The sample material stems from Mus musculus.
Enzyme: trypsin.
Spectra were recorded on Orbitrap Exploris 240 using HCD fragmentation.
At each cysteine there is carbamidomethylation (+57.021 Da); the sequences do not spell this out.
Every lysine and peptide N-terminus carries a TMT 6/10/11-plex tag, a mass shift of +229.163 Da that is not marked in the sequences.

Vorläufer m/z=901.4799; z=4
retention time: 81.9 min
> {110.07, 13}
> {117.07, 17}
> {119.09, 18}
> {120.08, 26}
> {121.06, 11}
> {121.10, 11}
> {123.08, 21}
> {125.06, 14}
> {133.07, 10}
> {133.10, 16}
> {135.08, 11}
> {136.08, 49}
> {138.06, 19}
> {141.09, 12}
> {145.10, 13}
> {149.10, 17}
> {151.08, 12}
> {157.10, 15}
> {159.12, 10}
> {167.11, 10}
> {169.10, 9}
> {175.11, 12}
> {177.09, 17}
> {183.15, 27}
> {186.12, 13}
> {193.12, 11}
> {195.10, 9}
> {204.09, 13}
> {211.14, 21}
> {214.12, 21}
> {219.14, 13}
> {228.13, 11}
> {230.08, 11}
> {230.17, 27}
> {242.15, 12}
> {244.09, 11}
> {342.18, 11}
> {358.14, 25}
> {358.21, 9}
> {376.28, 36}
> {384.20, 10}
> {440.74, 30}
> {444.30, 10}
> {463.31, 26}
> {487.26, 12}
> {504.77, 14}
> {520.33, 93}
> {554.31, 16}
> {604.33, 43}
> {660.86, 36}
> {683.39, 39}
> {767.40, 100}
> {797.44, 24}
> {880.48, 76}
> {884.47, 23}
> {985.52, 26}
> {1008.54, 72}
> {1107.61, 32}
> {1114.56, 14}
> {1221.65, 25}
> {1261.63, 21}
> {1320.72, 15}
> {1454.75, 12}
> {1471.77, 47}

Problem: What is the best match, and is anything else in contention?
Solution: TLCYIQVNVIDINDQIPIFETSNYGSK 0.99

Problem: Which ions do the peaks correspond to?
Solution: 767.40: b4, 520.33: y3, 880.48: b5, 1008.54: b6, 136.08: imm(Y), 1471.77: y11, 604.33: b3, 683.39: y4, 376.28: y1, 1107.61: b7, 183.15: int. IP-28, 230.17: whole tag, 463.31: y2, 985.52: y7, 120.08: imm(F), 1221.65: b8, 358.14: int. NDQ, 797.44: y5, 884.47: y6, 1261.63: y9, 211.14: int. IP, 214.12: int. VN, 1320.72: b9, 1114.56: y8, 186.12: int. VN-28, 1454.75: y11-17, 242.15: int. IQ, 487.26: int. PIFE, 230.08: int. ND, 244.09: int. DQ, 228.13: int. QV, 342.18: int. QVN, 444.30: b2, 358.21: int. PIF

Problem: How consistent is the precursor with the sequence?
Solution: Error in ppm: +4.5 (calculated m/z 901.4759).

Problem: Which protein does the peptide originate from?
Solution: Cadherin-17 (Cdh17, Q9R100), residues 430 to 456.